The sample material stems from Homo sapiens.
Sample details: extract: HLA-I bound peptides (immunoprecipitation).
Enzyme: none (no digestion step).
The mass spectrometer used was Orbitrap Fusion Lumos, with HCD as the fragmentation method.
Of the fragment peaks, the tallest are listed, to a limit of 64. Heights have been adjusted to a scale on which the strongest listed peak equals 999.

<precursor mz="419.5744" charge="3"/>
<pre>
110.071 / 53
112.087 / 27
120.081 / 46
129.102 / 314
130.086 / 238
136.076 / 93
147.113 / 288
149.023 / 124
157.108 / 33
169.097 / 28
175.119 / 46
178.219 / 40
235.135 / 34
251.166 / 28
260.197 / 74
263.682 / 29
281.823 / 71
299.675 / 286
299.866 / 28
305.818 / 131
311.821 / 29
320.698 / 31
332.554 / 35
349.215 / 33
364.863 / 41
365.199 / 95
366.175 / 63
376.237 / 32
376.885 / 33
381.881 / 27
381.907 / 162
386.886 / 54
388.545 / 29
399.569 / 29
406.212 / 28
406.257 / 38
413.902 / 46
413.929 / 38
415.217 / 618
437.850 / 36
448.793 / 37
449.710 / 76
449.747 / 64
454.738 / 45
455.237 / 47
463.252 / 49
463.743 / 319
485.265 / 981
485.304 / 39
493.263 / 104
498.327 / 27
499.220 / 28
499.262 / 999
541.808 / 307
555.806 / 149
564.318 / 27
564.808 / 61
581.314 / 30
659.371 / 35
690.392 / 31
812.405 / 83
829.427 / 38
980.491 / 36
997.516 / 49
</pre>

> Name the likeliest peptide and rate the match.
{"RRLGDSSGPALK": "very high"}

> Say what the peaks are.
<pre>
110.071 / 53 unassigned
112.087 / 27 Imm-R-NH3
120.081 / 46 unassigned
129.102 / 314 y1-H2O
130.086 / 238 y1-NH3
136.076 / 93 unassigned
147.113 / 288 y1
149.023 / 124 unassigned
157.108 / 33 b2++
169.097 / 28 PA internal
175.119 / 46 unassigned
178.219 / 40 unassigned
235.135 / 34 unassigned
251.166 / 28 unassigned
260.197 / 74 y2
263.682 / 29 unassigned
281.823 / 71 unassigned
299.675 / 286 b5++
299.866 / 28 unassigned
305.818 / 131 unassigned
311.821 / 29 unassigned
320.698 / 31 unassigned
332.554 / 35 unassigned
349.215 / 33 unassigned
364.863 / 41 unassigned
365.199 / 95 unassigned
366.175 / 63 unassigned
376.237 / 32 unassigned
376.885 / 33 unassigned
381.881 / 27 unassigned
381.907 / 162 unassigned
386.886 / 54 unassigned
388.545 / 29 unassigned
399.569 / 29 unassigned
406.212 / 28 b8-H2O++
406.257 / 38 unassigned
413.902 / 46 precursor-NH3+++
413.929 / 38 unassigned
415.217 / 618 b8++
437.850 / 36 unassigned
448.793 / 37 unassigned
449.710 / 76 unassigned
449.747 / 64 unassigned
454.738 / 45 b9-H2O++
455.237 / 47 b9-H2O++ M+1
463.252 / 49 unassigned
463.743 / 319 b9++
485.265 / 981 unassigned
485.304 / 39 y5
493.263 / 104 unassigned
498.327 / 27 unassigned
499.220 / 28 unassigned
499.262 / 999 b10++
541.808 / 307 unassigned
555.806 / 149 b11++
564.318 / 27 unassigned
564.808 / 61 unassigned
581.314 / 30 b5-NH3
659.371 / 35 y7
690.392 / 31 unassigned
812.405 / 83 b8-NH3
829.427 / 38 b8
980.491 / 36 b10-NH3
997.516 / 49 b10
</pre>